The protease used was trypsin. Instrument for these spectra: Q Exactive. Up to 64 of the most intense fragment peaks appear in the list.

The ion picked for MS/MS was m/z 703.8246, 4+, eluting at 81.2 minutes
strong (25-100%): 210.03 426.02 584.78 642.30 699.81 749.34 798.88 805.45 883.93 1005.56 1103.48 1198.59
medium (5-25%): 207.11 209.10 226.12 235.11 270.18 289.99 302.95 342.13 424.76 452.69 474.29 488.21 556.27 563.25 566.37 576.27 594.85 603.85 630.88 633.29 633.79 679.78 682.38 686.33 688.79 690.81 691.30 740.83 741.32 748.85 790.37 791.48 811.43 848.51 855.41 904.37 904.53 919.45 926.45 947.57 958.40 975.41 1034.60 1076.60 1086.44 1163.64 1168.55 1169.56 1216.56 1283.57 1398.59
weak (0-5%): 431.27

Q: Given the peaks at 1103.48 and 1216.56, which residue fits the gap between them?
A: Between the peaks lies a gap of 113.08, matching leucine or isoleucine (L/I), for which the residue mass is 113.08.

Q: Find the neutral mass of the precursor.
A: 2811.269 Da; that is (m/z − 1.00728) times 4.

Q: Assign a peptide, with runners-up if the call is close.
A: YAVDNPDEAAGIVVDN[Deamidated]GGQDENHQKR
How sure: 99%

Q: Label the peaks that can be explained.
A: [(749.34, "y13++"), (699.81, "y12++"), (642.30, "y11++"), (798.88, "y14++"), (584.78, "y10++"), (1103.48, "b11"), (883.93, "y16++"), (975.41, "b9"), (633.79, "y11-NH3++"), (811.43, "y6"), (790.37, "y14-NH3++"), (691.30, "y12-NH3++"), (926.45, "y7"), (556.27, "y9++"), (1216.56, "b12"), (235.11, "b2"), (904.37, "b8"), (919.45, "y17++"), (563.25, "b5"), (1169.56, "y10 iso1"), (1168.55, "y10"), (682.38, "y5"), (1398.59, "y12"), (342.13, "int(PDE)"), (207.11, "a2"), (690.81, "y12-H2O++"), (1086.44, "b11-NH3"), (270.18, "int(GIV)"), (740.83, "y13-NH3++"), (576.27, "y10-NH3++"), (1283.57, "y11"), (958.40, "b9-NH3"), (855.41, "y15++"), (633.29, "y11-H2O++"), (431.27, "y3")]

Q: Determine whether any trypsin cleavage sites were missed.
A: The peptide has 1, after K25.